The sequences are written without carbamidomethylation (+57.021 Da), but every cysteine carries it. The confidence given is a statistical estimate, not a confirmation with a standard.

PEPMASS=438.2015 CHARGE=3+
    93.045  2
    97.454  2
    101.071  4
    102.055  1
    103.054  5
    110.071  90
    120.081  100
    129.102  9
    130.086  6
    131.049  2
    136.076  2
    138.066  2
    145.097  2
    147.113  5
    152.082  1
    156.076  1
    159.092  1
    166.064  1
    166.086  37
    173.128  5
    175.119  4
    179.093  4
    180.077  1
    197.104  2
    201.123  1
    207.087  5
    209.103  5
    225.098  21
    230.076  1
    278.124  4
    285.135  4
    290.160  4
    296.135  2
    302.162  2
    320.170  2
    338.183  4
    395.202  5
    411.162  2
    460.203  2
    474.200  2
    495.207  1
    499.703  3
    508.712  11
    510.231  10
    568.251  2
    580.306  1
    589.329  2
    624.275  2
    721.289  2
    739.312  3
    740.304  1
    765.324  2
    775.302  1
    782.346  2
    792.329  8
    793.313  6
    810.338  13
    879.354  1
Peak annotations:
* 110.071 = imm(H)
* 120.081 = imm(F)
* 166.086 = y1
* 173.128 = internal SL-28
* 197.104 = a2
* 201.123 = internal SL
* 207.087 = b2-18
* 209.103 = internal AH
* 225.098 = b2
* 230.076 = internal DN
* 278.124 = internal AHS-18
* 296.135 = internal AHS
* 320.170 = b3-18
* 338.183 = b3
* 395.202 = b4
* 411.162 = internal DAHS
* 474.200 = b9^2
* 508.712 = b10-18^2
* 510.231 = b5
* 624.275 = b6
* 721.289 = b7-18
* 782.346 = a8
* 792.329 = b8-18
* 793.313 = b8-17
* 810.338 = b8
Interpretation: HSLGDNDAHSIF
Probability: 0.99
Modified residues: none
Elemental formula: C56H81N17O20
Matched intensity: 81%
Cleavages seen: 8 of 11
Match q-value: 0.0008
Observed mass: 1311.583 Da
Cleavage: one end was not made by the enzyme
Order not fixed by the main ion series: H1-S2, D7-A8, S10-I11

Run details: Digestion was done with trypsin. Mass spectrometer: Q Exactive Plus.